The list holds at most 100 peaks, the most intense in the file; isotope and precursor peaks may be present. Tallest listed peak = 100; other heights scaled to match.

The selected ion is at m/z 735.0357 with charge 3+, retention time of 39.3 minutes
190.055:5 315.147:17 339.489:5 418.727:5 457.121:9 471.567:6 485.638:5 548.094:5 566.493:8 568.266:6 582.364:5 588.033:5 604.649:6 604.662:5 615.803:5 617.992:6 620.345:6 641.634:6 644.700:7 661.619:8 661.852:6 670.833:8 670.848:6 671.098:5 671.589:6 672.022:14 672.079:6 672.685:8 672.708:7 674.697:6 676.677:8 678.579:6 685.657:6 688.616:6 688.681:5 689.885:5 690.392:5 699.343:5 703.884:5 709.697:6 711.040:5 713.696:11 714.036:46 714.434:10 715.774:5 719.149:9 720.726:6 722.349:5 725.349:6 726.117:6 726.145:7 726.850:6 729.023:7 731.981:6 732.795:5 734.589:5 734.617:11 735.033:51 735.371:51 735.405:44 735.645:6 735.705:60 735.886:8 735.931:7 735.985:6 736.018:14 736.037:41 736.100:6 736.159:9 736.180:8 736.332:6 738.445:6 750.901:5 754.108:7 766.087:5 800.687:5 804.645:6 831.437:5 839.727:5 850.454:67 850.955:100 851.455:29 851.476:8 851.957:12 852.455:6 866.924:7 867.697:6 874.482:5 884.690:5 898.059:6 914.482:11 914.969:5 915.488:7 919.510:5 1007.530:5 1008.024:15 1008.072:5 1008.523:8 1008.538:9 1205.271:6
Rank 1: [+42.0106]-M[+15.9949]WQPATERLQHFQTMLK, 0.90
Chemical formula: C98H151N27O27S2 | Theoretical neutral mass: 2202.0714 Da | Intensity explained: 38% | Cleavages seen: 4 of 16 | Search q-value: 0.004 | Source protein: PTB-containing, cubilin and LRP1-interacting protein (Pid1, Q3UBG2) | Protein positions: 1-17 | Precursor neutral mass: 2202.085 Da
Fragment matches: b1 190.055, y5 620.345, prec-CH4SO+++ 713.696, prec-H2O+++ 729.023, prec+++ 735.033, prec+++ M+1 735.371, prec+++ M+2 735.705, y14++ 850.454, y14++ M+1 850.955, y14++ M+2 851.455, y14++ M+3 851.957, y15++ 914.482, y16++ 1007.530

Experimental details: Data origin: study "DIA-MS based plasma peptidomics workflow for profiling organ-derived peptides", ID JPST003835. Species: Mus musculus. Experimental condition: material: liver; extract: endogenous peptide extract. No protease was added before measurement. Measured on timsTOF HT.